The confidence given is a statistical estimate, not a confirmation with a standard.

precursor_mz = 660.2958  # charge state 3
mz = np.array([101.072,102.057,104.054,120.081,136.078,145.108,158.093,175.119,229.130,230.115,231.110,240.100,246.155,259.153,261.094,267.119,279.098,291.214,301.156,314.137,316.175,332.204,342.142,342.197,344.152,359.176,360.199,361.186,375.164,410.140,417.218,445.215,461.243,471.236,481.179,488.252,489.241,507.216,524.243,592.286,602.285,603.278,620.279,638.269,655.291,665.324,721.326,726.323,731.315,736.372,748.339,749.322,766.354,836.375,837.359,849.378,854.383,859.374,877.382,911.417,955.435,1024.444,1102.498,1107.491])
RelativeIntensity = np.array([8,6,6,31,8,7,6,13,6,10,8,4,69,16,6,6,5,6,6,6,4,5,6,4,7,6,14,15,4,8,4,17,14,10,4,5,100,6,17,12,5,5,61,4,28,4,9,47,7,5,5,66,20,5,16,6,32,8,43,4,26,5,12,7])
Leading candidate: (+144.10)-NTEMEQFTQAMYDAR
Certainty: very high, 99%
Modifications: an iTRAQ 4-plex tag on the N-terminus; Elemental formula: C80[13C]3H127N22[15N]O29S2; Calculated mass: 1977.8682 Da; Error: -1.4 ppm; Backbone bonds with an ion: 14 of 14; Observed mass: 1977.866 Da
Matched peaks: Imm-Q at 101.072; Imm-M at 104.054; Imm-F at 120.081; Imm-Y at 136.078; cleaved tag at 145.108; y1-NH3+ at 158.093; y1+ at 175.119; y2-NH3+ at 229.130; int TQ at 230.115; y2+ at 246.155; b1+ at 259.153; int YD at 279.098; a2+ at 332.204; y3-NH3+ at 344.152; b2+ at 360.199; y3+ at 361.186; int MYD at 410.140; a3+ at 461.243; b3-H2O+ at 471.236; b3+ at 489.241; y4-NH3+ at 507.216; y4+ at 524.243; a4+ at 592.286; b4+ at 620.279; y5-NH3+ at 638.269; y5+ at 655.291; a5+ at 721.326; y6+ at 726.323; b5-H2O+ at 731.315; b5+ at 749.322; y7-H2O+ at 836.375; y7-NH3+ at 837.359; y7+ at 854.383; b6-H2O+ at 859.374; b6+ at 877.382; y8+ at 955.435; b7+ at 1024.444; y9+ at 1102.498; b8-H2O+ at 1107.491

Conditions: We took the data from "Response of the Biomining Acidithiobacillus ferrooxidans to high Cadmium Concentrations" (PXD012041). The sample was prepared from Acidithiobacillus ferrooxidans ATCC 53993. Cells washed, sonicated; proteins precipitated, reduced (TCEP), alkylated (MMTS), trypsin-digested, iTRAQ 4-plex labelled (114 control, 115 adapted 100 mM CdSO4, 116 75 mM CdSO4 shock), pooled; nanoLC C18 250 min gradient, TripleTOF 5600 IDA. The protease here was trypsin. Mass spectrometer used: TripleTOF 5600.